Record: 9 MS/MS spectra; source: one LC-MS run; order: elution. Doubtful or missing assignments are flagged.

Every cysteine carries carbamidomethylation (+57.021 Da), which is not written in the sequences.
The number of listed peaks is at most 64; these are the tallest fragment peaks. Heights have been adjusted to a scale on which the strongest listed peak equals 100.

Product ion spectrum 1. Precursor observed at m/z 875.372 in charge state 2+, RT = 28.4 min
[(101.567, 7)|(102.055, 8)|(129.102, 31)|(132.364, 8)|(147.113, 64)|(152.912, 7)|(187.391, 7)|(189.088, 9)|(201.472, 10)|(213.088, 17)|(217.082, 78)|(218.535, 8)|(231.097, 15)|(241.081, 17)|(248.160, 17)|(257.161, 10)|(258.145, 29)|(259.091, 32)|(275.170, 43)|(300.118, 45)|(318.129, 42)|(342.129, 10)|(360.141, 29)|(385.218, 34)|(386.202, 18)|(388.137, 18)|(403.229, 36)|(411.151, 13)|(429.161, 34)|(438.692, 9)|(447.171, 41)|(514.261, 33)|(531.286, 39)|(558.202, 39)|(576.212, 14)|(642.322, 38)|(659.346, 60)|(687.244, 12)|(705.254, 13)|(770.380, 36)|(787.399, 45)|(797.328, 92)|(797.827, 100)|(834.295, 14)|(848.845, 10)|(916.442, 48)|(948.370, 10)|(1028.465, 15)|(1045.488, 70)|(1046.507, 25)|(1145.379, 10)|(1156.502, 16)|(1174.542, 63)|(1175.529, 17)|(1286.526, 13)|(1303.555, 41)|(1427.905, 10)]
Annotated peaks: 147.113 y1, 275.170 y2, 403.229 y3, 531.286 y4, 659.346 y5, 787.399 y6, 916.442 y7, 1045.488 y8, 1174.542 y9, 1303.555 y10, 217.082 b2, 318.129 b3, 447.171 b4, 576.212 b5, 705.254 b6, 834.295 b7, 129.102 y1-H2O, 257.161 y2-H2O, 258.145 y2-NH3, 385.218 y3-H2O, 386.202 y3-NH3, 514.261 y4-NH3, 642.322 y5-NH3, 770.380 y6-NH3, 1028.465 y8-NH3, 300.118 b3-H2O, 429.161 b4-H2O, 558.202 b5-H2O, 687.244 b6-H2O, 189.088 a2, 213.088 internal TE-H2O, 231.097 internal TE, 241.081 internal EE-H2O, 259.091 internal EE, 342.129 internal TEE-H2O, 360.141 internal TEE, 102.055 E immonium
Assignment: TDTEEEEEQQQQQK [almost certain]
Mods: none
Theoretical neutral mass: 1748.7337 Da
Matched intensity: 75%

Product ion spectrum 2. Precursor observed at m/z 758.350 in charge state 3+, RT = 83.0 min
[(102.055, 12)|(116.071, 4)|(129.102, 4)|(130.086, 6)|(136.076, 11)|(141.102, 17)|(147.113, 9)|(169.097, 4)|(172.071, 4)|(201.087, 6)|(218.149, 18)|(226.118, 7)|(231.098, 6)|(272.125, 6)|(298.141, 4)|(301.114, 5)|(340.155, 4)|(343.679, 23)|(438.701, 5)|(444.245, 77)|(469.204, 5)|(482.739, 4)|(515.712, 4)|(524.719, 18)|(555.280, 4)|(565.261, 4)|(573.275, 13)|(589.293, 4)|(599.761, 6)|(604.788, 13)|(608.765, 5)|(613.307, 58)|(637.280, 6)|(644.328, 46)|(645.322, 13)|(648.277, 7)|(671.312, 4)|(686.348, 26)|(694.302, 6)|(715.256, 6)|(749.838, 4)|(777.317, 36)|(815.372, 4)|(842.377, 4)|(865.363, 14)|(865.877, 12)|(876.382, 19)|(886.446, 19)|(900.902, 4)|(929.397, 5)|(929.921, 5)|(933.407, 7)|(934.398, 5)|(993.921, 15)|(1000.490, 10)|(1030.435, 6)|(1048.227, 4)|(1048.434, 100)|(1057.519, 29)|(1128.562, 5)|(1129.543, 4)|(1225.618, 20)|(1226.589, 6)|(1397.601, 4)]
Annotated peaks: 147.113 y1, 218.149 y2, 444.245 y4, 644.328 y6, 886.446 y8, 1000.490 y9, 1057.519 y10, 1128.562 y11, 1225.618 y12, 613.307 y12 2+, 648.277 b5, 777.317 b6, 876.382 b7, 438.701 b7 2+, 933.407 b8, 1048.434 b9, 524.719 b9 2+, 608.765 b11 2+, 637.280 b12 2+, 694.302 b13 2+, 815.372 b15 2+, 129.102 y1-H2O, 130.086 y1-NH3, 555.280 y5-H2O, 604.788 y12-NH3 2+, 201.087 b3-NH3 2+, 1030.435 b9-H2O, 515.712 b9-H2O 2+, 599.761 b11-H2O 2+, 842.377 b16-NH3 2+, 141.102 internal PA-CO, 169.097 internal PA, 172.071 internal GN, 226.118 internal PAG, 231.098 internal ET, 272.125 internal VGD, 298.141 internal AEP, 301.114 internal GNE, 469.204 internal PAGNE, 102.055 E immonium
Assignment: TCRETEVGDPAGNELAEPEAK [almost certain]
Mods: only the fixed ones
Theoretical neutral mass: 2272.0278 Da
Matched intensity: 76%

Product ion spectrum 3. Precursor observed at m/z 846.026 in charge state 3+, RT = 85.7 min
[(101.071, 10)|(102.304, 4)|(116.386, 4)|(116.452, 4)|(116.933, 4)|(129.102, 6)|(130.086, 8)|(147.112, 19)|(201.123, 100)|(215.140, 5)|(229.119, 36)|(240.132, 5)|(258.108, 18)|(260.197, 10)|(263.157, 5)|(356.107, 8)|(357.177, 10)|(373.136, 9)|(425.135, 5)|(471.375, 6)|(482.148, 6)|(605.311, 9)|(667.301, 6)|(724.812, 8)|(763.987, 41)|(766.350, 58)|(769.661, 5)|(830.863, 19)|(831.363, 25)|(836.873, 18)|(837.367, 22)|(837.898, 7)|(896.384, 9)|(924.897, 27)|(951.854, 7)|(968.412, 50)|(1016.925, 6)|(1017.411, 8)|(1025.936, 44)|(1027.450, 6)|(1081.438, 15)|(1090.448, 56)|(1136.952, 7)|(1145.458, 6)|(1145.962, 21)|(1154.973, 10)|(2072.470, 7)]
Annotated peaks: 147.112 y1, 260.197 y2, 605.311 y5, 766.350 y13 2+, 830.863 y14 2+, 896.384 y15 2+, 924.897 y16 2+, 968.412 y17 2+, 1025.936 y18 2+, 1090.448 y19 2+, 229.119 b2, 357.177 b3, 129.102 y1-H2O, 130.086 y1-NH3, 1016.925 y18-H2O 2+, 1017.411 y18-NH3 2+, 1081.438 y19-H2O 2+, 1145.458 y20-H2O 2+, 1145.962 y20-NH3 2+, 201.123 a2, 258.108 internal QE, 373.136 internal QED, 101.071 Q immonium, 831.363 y14 2+ isotope
Assignment: DIQEDSGMEPRN[Deamidated]EEEGNSEEIK [about even] or DIQEDSGMEPRNEEEGN[Deamidated]SEEIK [about even]
Too few site-determining ions to place the modification firmly.

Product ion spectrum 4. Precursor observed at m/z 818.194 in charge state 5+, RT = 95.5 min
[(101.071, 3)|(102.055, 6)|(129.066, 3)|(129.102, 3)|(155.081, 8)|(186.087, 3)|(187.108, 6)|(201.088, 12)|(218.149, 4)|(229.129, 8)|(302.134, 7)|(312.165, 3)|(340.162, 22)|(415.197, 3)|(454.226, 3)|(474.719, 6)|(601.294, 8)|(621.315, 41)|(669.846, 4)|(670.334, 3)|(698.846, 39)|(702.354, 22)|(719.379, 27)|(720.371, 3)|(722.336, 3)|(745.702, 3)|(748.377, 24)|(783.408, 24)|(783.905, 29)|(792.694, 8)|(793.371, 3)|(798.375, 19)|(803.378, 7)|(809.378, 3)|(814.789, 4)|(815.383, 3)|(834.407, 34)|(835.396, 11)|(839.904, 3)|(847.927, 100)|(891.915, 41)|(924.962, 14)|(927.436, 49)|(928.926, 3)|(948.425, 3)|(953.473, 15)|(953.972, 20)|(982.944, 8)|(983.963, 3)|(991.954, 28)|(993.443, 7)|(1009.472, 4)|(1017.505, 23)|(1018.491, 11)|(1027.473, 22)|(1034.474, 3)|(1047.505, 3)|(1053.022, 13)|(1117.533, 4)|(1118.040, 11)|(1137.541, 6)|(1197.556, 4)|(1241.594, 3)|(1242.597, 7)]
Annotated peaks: 218.149 y2, 803.378 y8, 1242.597 y12, 698.846 y14 2+, 748.377 y15 2+, 834.407 y17 2+, 891.915 y18 2+, 927.436 y19 2+, 991.954 y20 2+, 1027.473 y21 2+, 798.375 y25 3+, 186.087 b2, 621.315 b11 2+, 669.846 b12 2+, 719.379 b13 2+, 783.408 b14 2+, 847.927 b15 2+, 924.962 b17 2+, 953.473 b18 2+, 1017.505 b19 2+, 1053.022 b20 2+, 702.354 b20 3+, 1117.533 b21 2+, 129.102 y1-H2O, 982.944 y20-H2O 2+, 312.165 b6-H2O 2+, 814.789 prec-NH3 5+, 155.081 internal PG, 201.088 internal EA, 340.162 internal PGGQ, 454.226 internal PVQE, 101.071 Q immonium, 102.055 E immonium, 783.905 b14 2+ isotope, 953.972 b18 2+ isotope
Assignment: GQVEARRESLDPVQEPGGQAEADGDVPGPRGEAEGQAEAK [highly likely]
Mods: none
Theoretical neutral mass: 4085.9275 Da
Matched intensity: 83%

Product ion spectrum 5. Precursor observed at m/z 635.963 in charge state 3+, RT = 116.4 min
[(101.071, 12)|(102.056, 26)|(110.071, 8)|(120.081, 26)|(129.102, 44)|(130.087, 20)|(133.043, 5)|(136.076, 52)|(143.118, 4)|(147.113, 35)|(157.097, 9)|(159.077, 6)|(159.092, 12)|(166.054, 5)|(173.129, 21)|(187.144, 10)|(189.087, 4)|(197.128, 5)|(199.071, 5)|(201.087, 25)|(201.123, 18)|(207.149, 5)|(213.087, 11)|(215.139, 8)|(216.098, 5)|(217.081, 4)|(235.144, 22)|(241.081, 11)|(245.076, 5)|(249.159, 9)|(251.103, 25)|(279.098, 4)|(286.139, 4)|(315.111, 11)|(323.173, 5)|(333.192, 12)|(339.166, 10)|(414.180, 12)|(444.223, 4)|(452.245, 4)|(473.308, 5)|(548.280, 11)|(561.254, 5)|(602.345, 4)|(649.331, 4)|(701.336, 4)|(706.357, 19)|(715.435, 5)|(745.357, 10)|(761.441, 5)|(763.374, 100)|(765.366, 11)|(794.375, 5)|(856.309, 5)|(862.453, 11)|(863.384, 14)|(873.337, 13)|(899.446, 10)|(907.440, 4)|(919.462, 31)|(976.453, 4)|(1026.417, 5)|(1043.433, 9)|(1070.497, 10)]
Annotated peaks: 147.113 y1, 333.192 y2, 548.280 y4, 649.331 y5, 706.357 y6, 763.374 y7, 919.462 y9, 315.111 b3, 414.180 b4, 873.337 b8, 1043.433 b10, 129.102 y1-H2O, 130.087 y1-NH3, 444.223 y3-NH3, 745.357 y7-H2O, 856.309 b8-NH3, 1026.417 b10-NH3, 216.098 internal GGT, 101.071 Q immonium, 102.056 E immonium, 133.043 C(cam) immonium, 159.092 W immonium
Assignment: GPCVSENELGVGGTSQWK at M+1 [about even] or GPCVSEN[Deamidated]ELGVGGTSQWK [less likely]
Either deamidation, or the instrument picked a heavier isotope.

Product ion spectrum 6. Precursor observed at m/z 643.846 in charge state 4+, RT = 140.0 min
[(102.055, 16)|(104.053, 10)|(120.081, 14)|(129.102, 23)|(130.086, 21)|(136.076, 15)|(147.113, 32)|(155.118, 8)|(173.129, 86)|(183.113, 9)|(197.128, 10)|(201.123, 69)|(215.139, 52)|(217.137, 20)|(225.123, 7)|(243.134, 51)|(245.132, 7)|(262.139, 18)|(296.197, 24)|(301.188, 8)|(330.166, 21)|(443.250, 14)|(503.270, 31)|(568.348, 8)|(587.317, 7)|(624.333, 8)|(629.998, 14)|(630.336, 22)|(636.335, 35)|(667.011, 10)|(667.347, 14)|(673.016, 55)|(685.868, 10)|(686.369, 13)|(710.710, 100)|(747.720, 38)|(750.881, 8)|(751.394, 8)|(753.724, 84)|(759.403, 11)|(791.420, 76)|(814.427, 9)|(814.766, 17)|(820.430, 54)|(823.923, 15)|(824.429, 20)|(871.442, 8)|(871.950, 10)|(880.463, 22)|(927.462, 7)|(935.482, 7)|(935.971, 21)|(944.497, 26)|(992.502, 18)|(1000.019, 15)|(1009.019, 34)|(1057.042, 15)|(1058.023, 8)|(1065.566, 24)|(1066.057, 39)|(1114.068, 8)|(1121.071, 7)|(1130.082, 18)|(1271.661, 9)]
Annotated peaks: 147.113 y1, 262.139 y2, 503.270 y9 2+, 759.403 y13 2+, 823.923 y14 2+, 880.463 y15 2+, 587.317 y15 3+, 944.497 y16 2+, 629.998 y16 3+, 1009.019 y17 2+, 673.016 y17 3+, 1065.566 y18 2+, 710.710 y18 3+, 1130.082 y19 2+, 753.724 y19 3+, 791.420 y20 3+, 820.430 y21 3+, 201.123 b2, 443.250 b4, 129.102 y1-H2O, 130.086 y1-NH3, 871.950 y15-NH3 2+, 1000.019 y17-H2O 2+, 1057.042 y18-NH3 2+, 1121.071 y19-H2O 2+, 183.113 b2-H2O, 296.197 b3-H2O, 173.129 a2, 197.128 internal TL-H2O, 215.139 internal TL, 225.123 internal LE-H2O, 243.134 internal LE, 330.166 internal SLE, 102.055 E immonium, 630.336 y16 3+ isotope, 824.429 y14 2+ isotope
Assignment: LSLEIEQLELQRDSARQSTLDK [almost certain]
Mods: none
Theoretical neutral mass: 2571.3504 Da
Matched intensity: 74%

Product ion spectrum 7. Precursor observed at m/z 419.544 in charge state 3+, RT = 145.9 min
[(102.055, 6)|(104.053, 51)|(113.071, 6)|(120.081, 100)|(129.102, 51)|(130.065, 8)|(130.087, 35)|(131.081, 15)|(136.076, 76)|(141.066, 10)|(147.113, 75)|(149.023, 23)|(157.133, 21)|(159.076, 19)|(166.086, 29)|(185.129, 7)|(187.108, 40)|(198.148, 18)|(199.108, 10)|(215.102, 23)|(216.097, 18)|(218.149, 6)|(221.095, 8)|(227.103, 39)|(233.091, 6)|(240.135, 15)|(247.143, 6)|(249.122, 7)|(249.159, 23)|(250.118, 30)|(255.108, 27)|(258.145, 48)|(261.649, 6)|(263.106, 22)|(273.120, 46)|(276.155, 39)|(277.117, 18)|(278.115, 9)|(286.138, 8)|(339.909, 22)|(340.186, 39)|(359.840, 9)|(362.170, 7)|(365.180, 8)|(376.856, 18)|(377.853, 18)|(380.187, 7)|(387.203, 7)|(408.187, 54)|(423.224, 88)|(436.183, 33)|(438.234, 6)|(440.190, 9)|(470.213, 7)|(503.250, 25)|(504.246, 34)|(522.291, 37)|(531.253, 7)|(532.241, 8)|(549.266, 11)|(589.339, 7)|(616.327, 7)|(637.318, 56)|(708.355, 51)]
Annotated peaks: 147.113 y1, 276.155 y2, 423.224 y3, 522.291 y4, 261.649 y4 2+, 637.318 y5, 708.355 y6, 159.076 b2, 273.120 b3, 436.183 b4, 549.266 b5, 129.102 y1-H2O, 130.087 y1-NH3, 258.145 y2-H2O, 141.066 b2-H2O, 255.108 b3-H2O, 531.253 b5-H2O, 532.241 b5-NH3, 131.081 a2, 408.187 a4, 157.133 internal LA-CO, 185.129 internal LA, 187.108 internal DV-CO, 215.102 internal DV, 216.097 internal TN, 247.143 internal VF, 249.122 internal FE-CO, 250.118 internal NY-CO, 277.117 internal FE, 278.115 internal NY, 286.138 internal ADV, 362.170 internal DVF, 102.055 E immonium, 120.081 F immonium, 136.076 Y immonium
Assignment: GTNYLADVFEK [almost certain]
Mods: none
Theoretical neutral mass: 1255.6085 Da
Matched intensity: 69%

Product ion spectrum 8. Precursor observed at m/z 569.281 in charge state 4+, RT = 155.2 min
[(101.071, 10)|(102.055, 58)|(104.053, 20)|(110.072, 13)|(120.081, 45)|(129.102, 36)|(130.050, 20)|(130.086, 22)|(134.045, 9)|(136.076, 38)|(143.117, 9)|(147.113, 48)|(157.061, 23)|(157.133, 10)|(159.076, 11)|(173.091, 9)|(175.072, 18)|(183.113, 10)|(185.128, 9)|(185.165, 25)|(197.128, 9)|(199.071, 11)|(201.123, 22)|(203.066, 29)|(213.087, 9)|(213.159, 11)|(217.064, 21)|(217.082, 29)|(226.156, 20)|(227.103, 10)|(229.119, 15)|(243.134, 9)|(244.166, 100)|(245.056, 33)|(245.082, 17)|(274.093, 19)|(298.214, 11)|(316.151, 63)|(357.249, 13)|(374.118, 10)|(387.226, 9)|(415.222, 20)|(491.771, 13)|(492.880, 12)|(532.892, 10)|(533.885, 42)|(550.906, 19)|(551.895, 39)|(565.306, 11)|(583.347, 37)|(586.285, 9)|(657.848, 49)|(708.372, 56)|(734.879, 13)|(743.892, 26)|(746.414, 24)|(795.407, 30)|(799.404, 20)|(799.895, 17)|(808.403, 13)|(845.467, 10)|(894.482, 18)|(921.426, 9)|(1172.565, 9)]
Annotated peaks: 147.113 y1, 244.166 y2, 357.249 y3, 583.347 y5, 746.414 y6, 845.467 y7, 491.771 y8 2+, 565.306 y9 2+, 657.848 y11 2+, 708.372 y12 2+, 743.892 y13 2+, 808.403 y14 2+, 203.066 b2, 316.151 b3, 415.222 b4, 129.102 y1-H2O, 130.086 y1-NH3, 226.156 y2-H2O, 734.879 y13-H2O 2+, 799.404 y14-H2O 2+, 799.895 y14-NH3 2+, 921.426 y16-H2O 2+, 175.072 a2, 387.226 a4, 159.076 internal TG, 173.091 internal AT, 185.165 internal LV-CO, 201.123 internal DL-CO, 213.159 internal LV, 227.103 internal PE, 229.119 internal DL, 243.134 internal EL, 374.118 internal N[Deamidated]EE, 101.071 Q immonium, 102.055 E immonium, 110.072 H immonium, 120.081 F immonium, 136.076 Y immonium
Assignment: SDLVN[Deamidated]EEATGQFHVYPELPK [highly likely] or SDLVNEEATGQFHVYPELPK at M+1 [less likely]
Either deamidation, or the instrument picked a heavier isotope.
Mods: deamidation on N5
Theoretical neutral mass: 2273.0852 Da
Matched intensity: 68%

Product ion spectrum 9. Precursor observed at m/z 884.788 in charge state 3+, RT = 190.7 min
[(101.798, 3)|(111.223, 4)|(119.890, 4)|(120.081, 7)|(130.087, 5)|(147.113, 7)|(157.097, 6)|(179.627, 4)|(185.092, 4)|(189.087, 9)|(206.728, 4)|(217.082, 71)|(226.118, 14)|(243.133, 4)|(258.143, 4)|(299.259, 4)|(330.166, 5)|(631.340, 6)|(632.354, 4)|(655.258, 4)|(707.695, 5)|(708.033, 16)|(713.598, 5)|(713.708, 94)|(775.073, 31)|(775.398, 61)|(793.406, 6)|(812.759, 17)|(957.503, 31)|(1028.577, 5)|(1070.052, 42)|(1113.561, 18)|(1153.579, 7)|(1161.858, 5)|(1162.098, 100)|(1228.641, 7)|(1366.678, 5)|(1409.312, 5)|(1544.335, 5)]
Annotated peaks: 147.113 y1, 631.340 y6, 1028.577 y10, 1228.641 y12, 793.406 y15 2+, 957.503 y18 2+, 1070.052 y20 2+, 1113.561 y21 2+, 1162.098 y22 2+, 812.759 y23 3+, 217.082 b2, 330.166 b3, 130.087 y1-NH3, 1153.579 y22-NH3 2+, 189.087 a2, 157.097 internal VG, 185.092 internal PS, 226.118 internal PQ, 243.133 internal EI
Assignment: SEIPSPQSQLLEDAEANLVGREAAK [highly likely]
Mods: none
Theoretical neutral mass: 2651.3402 Da
Matched intensity: 57%

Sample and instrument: The sample derives from Homo sapiens. Sample details: material: colorectal tissue, microdissected cells (FFPE); clinical group: cancer. The proteins had been digested by trypsin. Fragmentation method: HCD.